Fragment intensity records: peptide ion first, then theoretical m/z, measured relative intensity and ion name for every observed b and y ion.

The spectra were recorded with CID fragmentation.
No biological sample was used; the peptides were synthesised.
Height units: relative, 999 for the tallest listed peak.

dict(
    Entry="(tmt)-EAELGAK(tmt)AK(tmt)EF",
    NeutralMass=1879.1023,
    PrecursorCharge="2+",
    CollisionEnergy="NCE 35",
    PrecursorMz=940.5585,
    peaks=[(359.213,100,"b1"),(430.250,110,"b2"),(540.845,20,"y5^2"),(559.292,320,"b3"),(576.363,30,"y6^2"),(579.350,40,"b7^2"),(604.874,80,"y7^2"),(614.869,30,"b8^2"),(652.387,120,"y3"),(661.416,230,"y8^2"),(672.377,150,"b4"),(723.424,180,"y4"),(725.937,30,"y9^2"),(729.398,100,"b5"),(761.456,410,"y10^2"),(793.498,529,"b9^2"),(800.435,100,"b6"),(858.019,999,"b10^2"),(1080.682,130,"y5"),(1151.719,80,"y6"),(1157.693,150,"b7"),(1208.740,310,"y7"),(1228.730,100,"b8"),(1321.824,180,"y8"),(1450.867,60,"y9"),(1521.904,100,"y10")]
)

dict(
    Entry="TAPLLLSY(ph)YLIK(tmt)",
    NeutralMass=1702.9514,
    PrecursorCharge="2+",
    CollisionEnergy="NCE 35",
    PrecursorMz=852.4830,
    peaks=[(376.276,480,"y1"),(383.229,20,"b4"),(489.360,270,"y2"),(496.313,50,"b5"),(548.288,20,"y6^2"),(602.444,90,"y3"),(604.830,40,"y7^2"),(609.397,100,"b6"),(661.372,40,"y8^2"),(696.429,70,"b7"),(717.914,450,"y9^2"),(765.507,190,"y4"),(766.441,999,"y10^2"),(801.959,70,"y11^2"),(939.459,70,"b8"),(1008.537,130,"y5"),(1095.569,260,"y6"),(1102.522,60,"b9"),(1208.653,160,"y7"),(1215.606,140,"b10"),(1321.737,50,"y8"),(1328.690,150,"b11"),(1434.821,10,"y9"),(1531.874,20,"y10")]
)

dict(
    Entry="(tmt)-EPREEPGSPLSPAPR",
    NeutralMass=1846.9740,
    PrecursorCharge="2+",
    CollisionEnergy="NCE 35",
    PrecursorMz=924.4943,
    peaks=[(359.213,60,"b1"),(440.262,30,"y4"),(512.767,60,"b7^2"),(527.294,20,"y5"),(612.367,30,"b3"),(704.867,20,"b11^2"),(737.430,70,"y7"),(741.409,70,"b4"),(745.392,999,"y14^2"),(753.393,20,"b12^2"),(788.912,60,"b13^2"),(824.462,30,"y8"),(837.438,40,"b14^2"),(870.452,280,"b5"),(881.484,40,"y9"),(978.537,410,"y10"),(1024.526,10,"b7"),(1107.579,60,"y11"),(1111.558,30,"b8"),(1236.622,60,"y12"),(1321.695,30,"b10"),(1408.727,30,"b11"),(1489.776,30,"y14"),(1576.817,30,"b13"),(1673.870,20,"b14")]
)

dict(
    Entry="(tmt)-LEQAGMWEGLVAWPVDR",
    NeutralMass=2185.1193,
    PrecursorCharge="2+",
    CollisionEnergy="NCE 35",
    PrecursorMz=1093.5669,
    peaks=[(343.254,120,"b1"),(472.297,420,"b2"),(486.267,899,"y4"),(571.304,20,"y10^2"),(600.355,609,"b3"),(664.343,10,"y11^2"),(671.393,300,"b4"),(672.346,659,"y5"),(728.414,330,"b5"),(729.864,30,"y12^2"),(743.383,500,"y6"),(758.374,30,"y13^2"),(793.893,60,"y14^2"),(842.452,240,"y7"),(857.922,30,"y15^2"),(859.455,639,"b6"),(955.536,70,"y8"),(1012.557,919,"y9"),(1045.534,420,"b7"),(1141.600,290,"y10"),(1174.576,639,"b8"),(1231.598,230,"b9"),(1327.679,400,"y11"),(1344.682,330,"b10"),(1443.750,500,"b11"),(1458.720,130,"y12"),(1514.787,509,"b12"),(1515.741,999,"y13"),(1586.778,300,"y14"),(1700.867,390,"b13"),(1714.837,120,"y15"),(1843.880,210,"y16")]
)

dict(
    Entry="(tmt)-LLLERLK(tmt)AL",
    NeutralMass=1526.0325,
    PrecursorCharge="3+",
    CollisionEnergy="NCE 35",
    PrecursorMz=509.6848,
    peaks=[(203.139,37,"y2"),(343.254,148,"b1"),(415.295,999,"y5^2"),(427.787,259,"b5^2"),(456.338,481,"b2"),(479.816,74,"y6^2"),(536.358,148,"y7^2"),(560.397,259,"y3"),(569.422,370,"b3"),(592.900,444,"y8^2"),(673.481,296,"y4"),(698.465,444,"b4")]
)

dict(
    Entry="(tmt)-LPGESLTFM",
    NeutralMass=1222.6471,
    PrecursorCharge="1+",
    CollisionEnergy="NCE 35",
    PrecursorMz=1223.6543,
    peaks=[(343.254,30,"b1"),(497.328,20,"b3"),(598.291,30,"y5"),(626.371,190,"b4"),(713.403,170,"b5"),(826.487,280,"b6"),(881.407,999,"y8"),(927.535,410,"b7"),(1074.603,390,"b8")]
)

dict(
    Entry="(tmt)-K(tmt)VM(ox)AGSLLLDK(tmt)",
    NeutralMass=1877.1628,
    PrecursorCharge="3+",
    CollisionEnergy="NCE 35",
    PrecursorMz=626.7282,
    peaks=[(376.276,999,"y1"),(491.303,714,"y2"),(524.815,428,"b6^2"),(581.357,999,"b7^2"),(604.387,856,"y3"),(637.899,856,"b8^2"),(694.441,428,"b9^2"),(717.471,571,"y4"),(751.954,999,"b10^2"),(830.555,428,"y5")]
)

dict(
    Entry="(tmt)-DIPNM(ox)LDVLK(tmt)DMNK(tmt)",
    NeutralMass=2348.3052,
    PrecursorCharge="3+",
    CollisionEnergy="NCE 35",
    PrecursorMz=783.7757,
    peaks=[(345.197,285,"b1"),(376.276,143,"y1"),(458.281,285,"b2"),(621.359,428,"y3"),(653.402,999,"y7^2"),(736.386,143,"y4"),(864.984,285,"b11^2"),(946.523,428,"y12^2"),(1003.065,285,"y13^2"),(1044.523,143,"b7")]
)

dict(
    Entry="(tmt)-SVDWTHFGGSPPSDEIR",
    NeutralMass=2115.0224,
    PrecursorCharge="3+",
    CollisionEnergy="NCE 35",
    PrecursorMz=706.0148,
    peaks=[(288.203,160,"y2"),(317.202,20,"b1"),(358.682,10,"y6^2"),(407.209,180,"y7^2"),(416.271,30,"b2"),(417.246,120,"y3"),(450.725,20,"y8^2"),(478.245,849,"b6^2"),(479.235,50,"y9^2"),(507.746,10,"y10^2"),(531.298,569,"b3"),(532.273,130,"y4"),(551.780,559,"b7^2"),(580.290,280,"b8^2"),(581.280,170,"y11^2"),(608.801,260,"b9^2"),(619.305,80,"y5"),(649.810,410,"y12^2"),(652.317,629,"b10^2"),(700.334,40,"y13^2"),(716.357,130,"y6"),(717.377,130,"b4"),(749.370,70,"b12^2"),(792.886,290,"b13^2"),(793.373,480,"y14^2"),(813.410,999,"y7"),(818.425,619,"b5"),(850.399,230,"b14^2"),(900.442,150,"y8"),(914.921,170,"b15^2"),(955.484,130,"b6"),(957.464,230,"y9"),(971.463,150,"b16^2"),(1014.485,849,"y10"),(1102.552,10,"b7"),(1159.573,10,"b8"),(1161.553,350,"y11"),(1298.612,20,"y12"),(1303.627,50,"b10")]
)

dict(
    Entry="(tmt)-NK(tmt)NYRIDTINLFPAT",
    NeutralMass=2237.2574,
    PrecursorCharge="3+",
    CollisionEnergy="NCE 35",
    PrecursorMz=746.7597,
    peaks=[(288.155,102,"y3"),(435.224,26,"y4"),(681.898,90,"b7^2"),(788.964,26,"b9^2"),(845.986,64,"b10^2"),(902.528,256,"b11^2"),(976.062,999,"b12^2"),(1060.107,38,"b14^2")]
)

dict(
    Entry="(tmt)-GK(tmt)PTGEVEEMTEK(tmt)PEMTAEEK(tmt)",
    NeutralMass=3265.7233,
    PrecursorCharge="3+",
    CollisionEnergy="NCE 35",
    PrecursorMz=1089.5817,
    peaks=[(376.276,100,"y1"),(505.318,130,"y2"),(514.811,30,"b6^2"),(564.345,20,"b7^2"),(628.866,60,"b8^2"),(634.361,60,"y3"),(644.450,240,"b2"),(693.387,100,"b9^2"),(705.398,90,"y4"),(758.908,60,"b10^2"),(760.923,450,"y9^2"),(806.446,120,"y5"),(809.432,40,"b11^2"),(825.445,60,"y10^2"),(842.550,30,"b4"),(873.953,40,"b12^2"),(875.969,70,"y11^2"),(899.571,20,"b5"),(937.486,180,"y6"),(941.489,240,"y12^2"),(1006.010,100,"y13^2"),(1028.614,120,"b6"),(1052.582,679,"b13^2"),(1066.529,40,"y7"),(1070.531,30,"y14^2"),(1101.108,20,"b14^2"),(1120.066,80,"y15^2"),(1127.682,60,"b7"),(1163.582,999,"y8"),(1165.630,210,"b15^2"),(1184.587,20,"y16^2"),(1213.098,20,"y17^2"),(1231.150,70,"b16^2"),(1256.725,120,"b8"),(1263.621,20,"y18^2"),(1281.674,70,"b17^2"),(1312.148,440,"y19^2"),(1317.192,70,"b18^2"),(1381.713,240,"b19^2"),(1385.768,130,"b9"),(1446.235,250,"b20^2"),(1490.777,20,"y20^2"),(1516.808,70,"b10"),(1520.839,140,"y9"),(1617.856,30,"b11"),(1649.882,30,"y10"),(1746.898,170,"b12"),(1750.930,30,"y11"),(1881.970,20,"y12")]
)

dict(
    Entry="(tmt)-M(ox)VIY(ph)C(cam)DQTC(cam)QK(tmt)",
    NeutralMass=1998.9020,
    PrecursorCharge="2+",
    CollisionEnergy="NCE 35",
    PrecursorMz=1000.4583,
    peaks=[(376.276,260,"y1"),(377.206,220,"b1"),(476.274,200,"b2"),(504.334,100,"y2"),(584.768,10,"y7^2"),(589.358,180,"b3"),(664.365,160,"y3"),(706.283,10,"y8^2"),(762.825,40,"y9^2"),(765.413,180,"y4"),(812.359,30,"y10^2"),(832.388,140,"b4"),(893.471,999,"y5"),(992.418,300,"b5"),(1008.498,90,"y6"),(1107.445,559,"b6"),(1168.529,190,"y7"),(1235.504,80,"b7"),(1336.552,40,"b8"),(1411.558,210,"y8"),(1496.582,40,"b9"),(1524.643,190,"y9"),(1623.711,180,"y10"),(1624.641,210,"b10")]
)

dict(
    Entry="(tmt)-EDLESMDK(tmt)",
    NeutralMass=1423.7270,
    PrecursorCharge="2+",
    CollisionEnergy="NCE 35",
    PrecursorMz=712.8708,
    peaks=[(359.213,200,"b1"),(376.276,969,"y1"),(474.240,959,"b2"),(491.303,110,"y2"),(587.324,190,"b3"),(622.343,110,"y3"),(716.366,70,"b4"),(803.398,100,"b5"),(838.418,180,"y5"),(934.439,60,"b6"),(951.502,659,"y6"),(1049.466,999,"b7"),(1066.529,190,"y7")]
)

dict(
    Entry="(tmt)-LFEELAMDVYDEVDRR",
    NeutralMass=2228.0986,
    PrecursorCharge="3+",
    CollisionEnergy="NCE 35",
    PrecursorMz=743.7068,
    peaks=[(273.161,110,"y4^2"),(331.220,410,"y2"),(337.683,470,"y5^2"),(343.254,240,"b1"),(395.196,60,"y6^2"),(446.247,20,"y3"),(476.728,100,"y7^2"),(490.323,190,"b2"),(526.262,999,"y8^2"),(545.315,80,"y4"),(583.775,170,"y9^2"),(619.365,320,"b3"),(649.296,180,"y10^2"),(674.358,140,"y5"),(684.814,170,"y11^2"),(748.408,260,"b4"),(789.385,60,"y6"),(805.878,130,"y13^2"),(861.492,509,"b5"),(870.399,180,"y14^2"),(932.529,549,"b6"),(943.933,320,"y15^2"),(952.448,50,"y7"),(1028.001,200,"b15^2"),(1051.517,90,"y8"),(1063.570,130,"b7"),(1166.544,10,"y9"),(1178.596,759,"b8"),(1277.665,290,"b9"),(1297.584,50,"y10"),(1440.728,50,"b10"),(1555.755,280,"b11"),(1684.798,30,"b12"),(1898.893,380,"b14")]
)